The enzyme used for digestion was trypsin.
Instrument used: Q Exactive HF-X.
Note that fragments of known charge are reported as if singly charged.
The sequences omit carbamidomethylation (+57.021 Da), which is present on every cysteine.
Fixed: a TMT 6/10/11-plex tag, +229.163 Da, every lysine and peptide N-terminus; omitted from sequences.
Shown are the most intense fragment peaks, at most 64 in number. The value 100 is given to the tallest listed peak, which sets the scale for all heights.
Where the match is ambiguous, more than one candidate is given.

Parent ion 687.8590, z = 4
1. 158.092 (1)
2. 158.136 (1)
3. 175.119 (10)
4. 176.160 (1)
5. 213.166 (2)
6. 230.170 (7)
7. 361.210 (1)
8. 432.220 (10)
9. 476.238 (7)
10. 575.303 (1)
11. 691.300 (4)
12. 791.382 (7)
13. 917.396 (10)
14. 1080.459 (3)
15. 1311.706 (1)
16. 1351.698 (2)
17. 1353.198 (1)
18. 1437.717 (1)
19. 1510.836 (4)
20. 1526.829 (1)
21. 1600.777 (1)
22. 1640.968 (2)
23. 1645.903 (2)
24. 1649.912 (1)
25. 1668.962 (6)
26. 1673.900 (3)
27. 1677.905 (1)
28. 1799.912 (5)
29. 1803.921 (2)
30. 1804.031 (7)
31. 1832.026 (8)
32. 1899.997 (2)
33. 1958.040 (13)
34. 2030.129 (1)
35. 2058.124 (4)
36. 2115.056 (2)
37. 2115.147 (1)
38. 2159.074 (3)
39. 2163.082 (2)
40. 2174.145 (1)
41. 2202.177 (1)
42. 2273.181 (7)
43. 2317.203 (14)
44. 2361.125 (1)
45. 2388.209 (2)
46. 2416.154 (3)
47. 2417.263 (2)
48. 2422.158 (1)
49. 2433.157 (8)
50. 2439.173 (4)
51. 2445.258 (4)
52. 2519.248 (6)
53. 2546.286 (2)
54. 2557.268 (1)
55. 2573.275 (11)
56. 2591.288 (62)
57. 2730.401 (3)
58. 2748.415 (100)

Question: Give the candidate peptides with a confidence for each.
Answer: MDVTDKYKYPEGSDQER - 0.99

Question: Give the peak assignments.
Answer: 158.09 -> y_1-NH3, 175.12 -> y_1, 230.17 -> whole tag, 361.21 -> b_1, 432.22 -> y_3, 476.24 -> b_2, 575.30 -> b_3, 691.30 -> y_6, 791.38 -> b_5, 917.40 -> y_8, 1080.46 -> y_9, 1311.71 -> b_7, 1437.72 -> y_10, 1600.78 -> y_11, 1640.97 -> a_8, 1668.96 -> b_8, 1804.03 -> a_9, 1832.03 -> b_9, 1958.04 -> y_12, 2030.13 -> a_11, 2058.12 -> b_11, 2115.15 -> b_12, 2202.18 -> b_13, 2273.18 -> y_15, 2317.20 -> b_14, 2388.21 -> y_16, 2417.26 -> a_15, 2445.26 -> b_15, 2557.27 -> b_16-NH3, 2748.42 -> p

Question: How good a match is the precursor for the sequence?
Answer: The calculated value is m/z 687.8584, and the resulting error is +0.9 ppm.

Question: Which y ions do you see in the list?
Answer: y1, y3, y6, y8, y9, y10, y11, y12, y15 and y16.